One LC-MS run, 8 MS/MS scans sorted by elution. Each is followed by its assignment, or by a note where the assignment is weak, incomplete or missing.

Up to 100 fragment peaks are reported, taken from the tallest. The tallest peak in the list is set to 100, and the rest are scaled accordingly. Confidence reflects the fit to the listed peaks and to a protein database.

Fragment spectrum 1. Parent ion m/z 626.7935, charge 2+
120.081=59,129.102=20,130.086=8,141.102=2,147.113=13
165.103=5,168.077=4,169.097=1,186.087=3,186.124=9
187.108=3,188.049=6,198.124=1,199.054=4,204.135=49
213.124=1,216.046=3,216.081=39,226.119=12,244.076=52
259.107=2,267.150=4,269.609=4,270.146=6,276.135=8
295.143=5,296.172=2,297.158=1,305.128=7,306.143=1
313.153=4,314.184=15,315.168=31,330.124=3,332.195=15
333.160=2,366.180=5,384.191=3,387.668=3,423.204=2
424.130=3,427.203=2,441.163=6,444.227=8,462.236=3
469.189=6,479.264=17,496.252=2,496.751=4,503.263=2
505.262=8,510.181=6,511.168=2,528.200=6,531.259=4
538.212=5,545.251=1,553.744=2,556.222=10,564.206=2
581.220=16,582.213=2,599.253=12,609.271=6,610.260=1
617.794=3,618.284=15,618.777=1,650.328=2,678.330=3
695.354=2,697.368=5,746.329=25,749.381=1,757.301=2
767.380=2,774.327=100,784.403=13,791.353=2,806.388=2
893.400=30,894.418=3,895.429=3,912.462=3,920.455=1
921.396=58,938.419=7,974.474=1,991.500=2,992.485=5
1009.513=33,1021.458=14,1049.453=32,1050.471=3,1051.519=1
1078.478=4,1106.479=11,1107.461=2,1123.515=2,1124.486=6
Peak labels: none made
Suggested sequence: not identified

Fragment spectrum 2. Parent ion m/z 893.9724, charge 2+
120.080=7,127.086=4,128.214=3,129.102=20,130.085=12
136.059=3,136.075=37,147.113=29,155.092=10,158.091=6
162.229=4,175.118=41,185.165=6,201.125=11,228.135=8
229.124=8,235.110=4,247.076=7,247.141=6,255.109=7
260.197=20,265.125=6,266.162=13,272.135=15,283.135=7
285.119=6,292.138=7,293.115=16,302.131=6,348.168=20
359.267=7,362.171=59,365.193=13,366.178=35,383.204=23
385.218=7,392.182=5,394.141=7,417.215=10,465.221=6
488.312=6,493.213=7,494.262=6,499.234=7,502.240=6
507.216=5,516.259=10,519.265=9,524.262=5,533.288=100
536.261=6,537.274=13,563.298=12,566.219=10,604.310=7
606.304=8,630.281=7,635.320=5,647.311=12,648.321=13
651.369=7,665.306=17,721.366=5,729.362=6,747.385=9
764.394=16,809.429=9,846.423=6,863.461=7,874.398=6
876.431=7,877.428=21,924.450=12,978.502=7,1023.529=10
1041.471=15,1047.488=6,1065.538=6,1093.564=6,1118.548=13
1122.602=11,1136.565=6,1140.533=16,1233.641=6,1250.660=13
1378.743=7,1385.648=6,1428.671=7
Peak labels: 147.113 y1, 260.197 y2, 359.267 y3, 488.312 y4, 651.369 y5, 809.429 y7, 924.450 y8, 1023.529 y9, 1122.602 y10, 1250.660 y11, 366.178 b3, 537.274 b4, 764.394 b6, 863.461 b7, 978.502 b8, 1065.538 b9, 1136.565 b10, 1428.671 b12, 129.102 y1-H2O, 130.085 y1-NH3, 1233.641 y11-NH3, 348.168 b3-H2O, 519.265 b4-H2O, 648.321 b5-NH3, 747.385 b6-NH3, 524.262 b9-H2O++, 1118.548 b10-H2O, 201.125 a2, 302.131 int. VDS, 392.182 int. YEV, 136.075 Imm-Y
Suggested sequence: EVHK(+43.01)QVVDSAYEVIK
Reliability: probable, 90%

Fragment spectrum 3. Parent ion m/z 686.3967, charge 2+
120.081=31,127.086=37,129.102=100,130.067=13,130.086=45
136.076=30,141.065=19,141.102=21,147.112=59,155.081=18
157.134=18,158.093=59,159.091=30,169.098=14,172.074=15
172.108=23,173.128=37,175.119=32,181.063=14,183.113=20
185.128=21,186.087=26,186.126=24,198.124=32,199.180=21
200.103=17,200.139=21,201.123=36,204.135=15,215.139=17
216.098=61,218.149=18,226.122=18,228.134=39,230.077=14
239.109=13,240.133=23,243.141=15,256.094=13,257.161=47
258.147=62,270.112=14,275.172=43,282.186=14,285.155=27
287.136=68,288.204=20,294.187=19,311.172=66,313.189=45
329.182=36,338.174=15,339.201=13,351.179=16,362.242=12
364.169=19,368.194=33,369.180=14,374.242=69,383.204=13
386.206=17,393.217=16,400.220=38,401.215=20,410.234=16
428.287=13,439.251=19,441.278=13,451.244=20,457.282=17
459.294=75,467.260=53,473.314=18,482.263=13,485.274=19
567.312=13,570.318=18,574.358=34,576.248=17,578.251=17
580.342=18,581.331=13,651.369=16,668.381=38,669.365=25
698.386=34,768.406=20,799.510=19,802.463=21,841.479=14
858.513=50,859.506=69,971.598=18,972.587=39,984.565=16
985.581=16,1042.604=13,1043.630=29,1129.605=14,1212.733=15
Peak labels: none made
Suggested sequence: unassigned

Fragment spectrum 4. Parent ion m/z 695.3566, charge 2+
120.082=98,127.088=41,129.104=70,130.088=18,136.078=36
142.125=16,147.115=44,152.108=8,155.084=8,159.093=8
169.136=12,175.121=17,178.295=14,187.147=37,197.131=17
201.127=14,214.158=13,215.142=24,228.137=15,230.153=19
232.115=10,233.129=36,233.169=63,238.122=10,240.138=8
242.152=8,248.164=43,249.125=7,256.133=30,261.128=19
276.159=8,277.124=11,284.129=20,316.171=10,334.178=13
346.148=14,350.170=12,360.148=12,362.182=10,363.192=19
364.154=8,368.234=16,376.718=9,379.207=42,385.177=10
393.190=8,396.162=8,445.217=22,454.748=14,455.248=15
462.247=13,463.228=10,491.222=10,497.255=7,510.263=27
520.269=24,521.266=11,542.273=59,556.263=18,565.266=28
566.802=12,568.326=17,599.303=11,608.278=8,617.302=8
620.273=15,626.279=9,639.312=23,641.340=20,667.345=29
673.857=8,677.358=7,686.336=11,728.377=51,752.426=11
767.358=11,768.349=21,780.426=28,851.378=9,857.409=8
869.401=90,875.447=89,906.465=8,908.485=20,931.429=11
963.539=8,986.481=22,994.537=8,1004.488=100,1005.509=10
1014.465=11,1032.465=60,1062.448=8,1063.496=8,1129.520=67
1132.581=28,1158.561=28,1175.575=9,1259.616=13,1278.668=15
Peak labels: 147.115 y1, 248.164 y2, 379.207 y3, 542.273 y4, 641.340 y5, 728.377 y6, 875.447 y7, 1004.488 y8, 215.142 b2, 129.104 y1-H2O, 130.088 y1-NH3, 230.153 y2-H2O, 362.182 y3-NH3, 986.481 y8-H2O, 1158.561 y9-NH3, 1259.616 y10-NH3, 197.131 b2-H2O, 368.234 b3-H2O, 187.147 a2, 316.171 int. FSV-H2O, 334.178 int. FSV, 364.154 int. EFS, 396.162 int. YMT, 463.228 int. EFSV, 120.082 Imm-F, 136.078 Imm-Y
Suggested sequence: LTK(+43.01)EFSVYMTK
Reliability: probable, 90%

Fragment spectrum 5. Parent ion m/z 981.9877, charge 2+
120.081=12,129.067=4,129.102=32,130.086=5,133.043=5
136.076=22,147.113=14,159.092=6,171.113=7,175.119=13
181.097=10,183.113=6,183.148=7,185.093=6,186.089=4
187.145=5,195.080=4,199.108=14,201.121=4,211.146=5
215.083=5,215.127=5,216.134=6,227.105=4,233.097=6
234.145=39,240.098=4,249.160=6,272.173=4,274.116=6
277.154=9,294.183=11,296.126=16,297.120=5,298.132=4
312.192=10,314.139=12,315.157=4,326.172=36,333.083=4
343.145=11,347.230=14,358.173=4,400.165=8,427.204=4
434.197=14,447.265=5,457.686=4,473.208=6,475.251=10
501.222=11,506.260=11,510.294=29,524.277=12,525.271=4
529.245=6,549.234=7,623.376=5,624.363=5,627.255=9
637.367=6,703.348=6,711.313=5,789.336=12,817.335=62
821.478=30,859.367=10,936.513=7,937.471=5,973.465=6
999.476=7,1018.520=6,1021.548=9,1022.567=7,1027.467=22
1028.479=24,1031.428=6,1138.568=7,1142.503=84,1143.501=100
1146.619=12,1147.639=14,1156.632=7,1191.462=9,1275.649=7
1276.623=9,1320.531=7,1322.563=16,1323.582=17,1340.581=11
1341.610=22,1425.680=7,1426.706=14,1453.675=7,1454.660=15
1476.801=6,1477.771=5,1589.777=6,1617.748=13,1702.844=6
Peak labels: 147.113 y1, 234.145 y2, 347.230 y3, 510.294 y4, 623.376 y5, 821.478 y7, 936.513 y8, 1702.844 y16, 529.245 b5, 817.335 b8, 1027.467 b10, 1142.503 b11, 1340.581 b13, 1453.675 b14, 129.102 y1-H2O, 130.086 y1-NH3, 216.134 y2-H2O, 1322.563 b13-H2O, 1323.582 b13-NH3, 789.336 a8, 999.476 a10, 1425.680 a14, 973.465 prec-NH3++, 294.183 int. PTI-H2O, 312.192 int. PTI, 326.172 int. PID, 133.043 Imm-C(cam), 136.076 Imm-Y, 1028.479 b10 isotope, 1143.501 b11 isotope
Suggested sequence: M(+15.99)LQGT(-18.01)C(+57.02)GAPIDPTIYLSK
Reliability: favoured, 75%

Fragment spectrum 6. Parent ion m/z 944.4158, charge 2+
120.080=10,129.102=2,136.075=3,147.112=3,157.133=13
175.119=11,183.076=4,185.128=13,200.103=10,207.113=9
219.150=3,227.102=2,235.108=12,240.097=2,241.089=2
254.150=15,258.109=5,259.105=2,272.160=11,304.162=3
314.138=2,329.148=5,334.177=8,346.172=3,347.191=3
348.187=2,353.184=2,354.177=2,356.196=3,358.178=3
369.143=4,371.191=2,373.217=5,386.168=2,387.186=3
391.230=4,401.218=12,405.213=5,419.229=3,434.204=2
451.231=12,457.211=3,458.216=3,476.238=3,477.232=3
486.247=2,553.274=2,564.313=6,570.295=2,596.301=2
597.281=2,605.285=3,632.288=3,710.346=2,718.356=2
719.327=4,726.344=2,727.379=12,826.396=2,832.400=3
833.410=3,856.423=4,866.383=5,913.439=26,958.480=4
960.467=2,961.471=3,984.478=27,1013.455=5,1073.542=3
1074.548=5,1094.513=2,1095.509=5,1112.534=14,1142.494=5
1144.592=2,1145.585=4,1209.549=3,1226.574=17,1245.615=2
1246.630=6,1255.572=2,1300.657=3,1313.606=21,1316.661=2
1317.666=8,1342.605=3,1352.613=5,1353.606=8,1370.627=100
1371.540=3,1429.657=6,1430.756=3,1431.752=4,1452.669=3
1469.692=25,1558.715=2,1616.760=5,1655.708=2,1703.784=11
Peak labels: 175.119 y1, 632.288 y5, 719.327 y6, 866.383 y7, 1013.455 y8, 1142.494 y9, 1255.572 y10, 1342.605 y11, 1429.657 y12, 1558.715 y13, 1655.708 y14, 1353.606 b12, 120.080 Imm-F
Suggested sequence: MTPESSLEFFSPEAC(+57.02)R
Reliability: probable, 90%

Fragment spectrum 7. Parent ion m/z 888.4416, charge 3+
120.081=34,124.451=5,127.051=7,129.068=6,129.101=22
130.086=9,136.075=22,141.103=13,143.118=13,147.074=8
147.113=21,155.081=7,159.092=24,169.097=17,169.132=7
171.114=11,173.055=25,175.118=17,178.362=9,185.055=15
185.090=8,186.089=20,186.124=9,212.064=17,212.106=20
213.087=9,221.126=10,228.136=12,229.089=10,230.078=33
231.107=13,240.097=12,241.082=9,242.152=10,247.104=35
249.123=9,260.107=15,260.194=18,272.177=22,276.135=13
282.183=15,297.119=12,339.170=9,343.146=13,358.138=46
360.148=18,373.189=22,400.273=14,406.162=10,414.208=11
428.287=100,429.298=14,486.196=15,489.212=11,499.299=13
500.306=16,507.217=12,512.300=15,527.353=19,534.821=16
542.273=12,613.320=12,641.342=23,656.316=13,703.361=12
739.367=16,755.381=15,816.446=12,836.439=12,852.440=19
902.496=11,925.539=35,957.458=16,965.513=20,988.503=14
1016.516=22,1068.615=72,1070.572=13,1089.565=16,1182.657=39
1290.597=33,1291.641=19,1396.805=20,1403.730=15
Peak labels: 147.113 y1, 260.194 y2, 428.287 y4, 527.353 y5, 1068.615 y9, 534.821 y9++, 1182.657 y10, 1396.805 y12, 965.513 y16++, 1089.565 y18++, 173.055 b2, 230.078 b3, 358.138 b4, 486.196 b5, 129.101 y1-H2O, 130.086 y1-NH3, 212.064 b3-H2O, 282.183 int. PAL, 343.146 int. NPM, 406.162 int. EEF, 542.273 int. PMK(+57.02)Q, 641.342 int. PMK(+57.02)QV, 120.081 Imm-F
Suggested sequence: DGGQQFTEEFQTLNPMK(+57.02)QVPALK
Reliability: favoured, 70%

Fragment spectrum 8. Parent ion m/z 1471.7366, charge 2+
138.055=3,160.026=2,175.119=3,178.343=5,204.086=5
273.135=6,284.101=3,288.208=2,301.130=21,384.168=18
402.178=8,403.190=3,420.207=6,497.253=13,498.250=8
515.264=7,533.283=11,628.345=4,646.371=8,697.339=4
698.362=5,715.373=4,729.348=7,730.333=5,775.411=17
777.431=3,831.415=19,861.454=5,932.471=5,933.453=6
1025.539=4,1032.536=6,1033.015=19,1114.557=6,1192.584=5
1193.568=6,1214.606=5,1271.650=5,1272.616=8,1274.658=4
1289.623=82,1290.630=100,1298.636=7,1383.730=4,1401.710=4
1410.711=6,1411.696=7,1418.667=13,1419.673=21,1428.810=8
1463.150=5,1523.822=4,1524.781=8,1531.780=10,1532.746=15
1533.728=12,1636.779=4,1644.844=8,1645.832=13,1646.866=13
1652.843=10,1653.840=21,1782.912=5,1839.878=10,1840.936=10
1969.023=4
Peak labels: 175.119 y1, 831.415 y7, 932.471 y8, 1192.584 y10, 1289.623 y11, 1418.667 y12, 1531.780 y13, 1644.844 y14, 1032.536 y19++, 301.130 b2, 402.178 b3, 515.264 b4, 628.345 b5, 715.373 b6, 1410.711 b13, 1523.822 b14, 1652.843 b15, 1272.616 y11-NH3, 284.101 b2-NH3, 384.168 b3-H2O, 497.253 b4-H2O, 698.362 b6-NH3, 697.339 b13-NH3++, 273.135 a2, 533.283 int. PGAGHL, 1290.630 y11 isotope, 1419.673 y12 isotope, 1653.840 b15 isotope
Suggested sequence: NWTLLSYPGAGHLIEPPYTPLC(+57.02)QASR at M+1
Reliability: uncertain, 55%
Other possibilities: NWTLLSYPGAGHLIEPPYTPLC(+57.02)Q(+0.98)ASR - uncertain, 45%
Deamidation and a 13C precursor both add about 1 Da.

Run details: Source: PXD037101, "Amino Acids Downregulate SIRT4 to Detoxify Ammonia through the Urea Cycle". Taxon: Mus musculus. The study asks how amino acids regulate ammonia removal and shows that SIRT4 removes lysine carbamylation from ornithine transcarbamylase (OTC K307) to inactivate it. These two runs are carbamyl-lysine-enriched peptide analyses of mouse liver, used to screen for carbamylated proteins. Experimental condition: material: liver; extract: carbamyl-lysine peptide immunoenrichment. Protease used: trypsin. Precursors were fragmented using HCD; instrument: Orbitrap Fusion Lumos.